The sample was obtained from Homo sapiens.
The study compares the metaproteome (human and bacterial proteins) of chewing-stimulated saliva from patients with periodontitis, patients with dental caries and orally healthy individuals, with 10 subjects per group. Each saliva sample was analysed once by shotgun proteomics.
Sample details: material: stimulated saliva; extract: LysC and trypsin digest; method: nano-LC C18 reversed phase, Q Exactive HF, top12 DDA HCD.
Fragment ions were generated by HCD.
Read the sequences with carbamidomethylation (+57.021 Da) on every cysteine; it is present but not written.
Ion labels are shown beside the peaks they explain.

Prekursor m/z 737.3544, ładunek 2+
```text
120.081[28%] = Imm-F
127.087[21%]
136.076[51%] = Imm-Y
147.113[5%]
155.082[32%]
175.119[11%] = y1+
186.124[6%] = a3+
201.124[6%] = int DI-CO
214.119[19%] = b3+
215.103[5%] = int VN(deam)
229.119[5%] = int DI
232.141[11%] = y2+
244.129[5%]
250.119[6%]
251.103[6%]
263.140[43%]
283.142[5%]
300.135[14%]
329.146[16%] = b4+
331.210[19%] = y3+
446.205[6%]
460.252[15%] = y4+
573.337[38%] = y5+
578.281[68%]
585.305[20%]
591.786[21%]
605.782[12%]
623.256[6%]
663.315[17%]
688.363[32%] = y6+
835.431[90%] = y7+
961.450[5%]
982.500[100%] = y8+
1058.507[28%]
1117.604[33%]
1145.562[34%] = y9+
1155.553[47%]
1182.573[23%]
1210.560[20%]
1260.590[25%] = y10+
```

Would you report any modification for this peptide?
Yes, list deamidation on N4.

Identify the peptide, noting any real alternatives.
GGVN(deam)YFFDIEVGR [near certain, 99%]

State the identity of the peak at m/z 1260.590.
The ion at m/z 1260.590 is y10+, corresponding to the last 10 residues (NYFFDIEVGR), charge 1+.

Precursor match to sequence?
The calculated value is m/z 737.3541, and the resulting error is +0.4 ppm.

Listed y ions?
y1, y2, y3, y4, y5, y6, y7, y8, y9 and y10.

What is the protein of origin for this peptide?
Cystatin-SA (CST2, P09228), residues 79 to 91.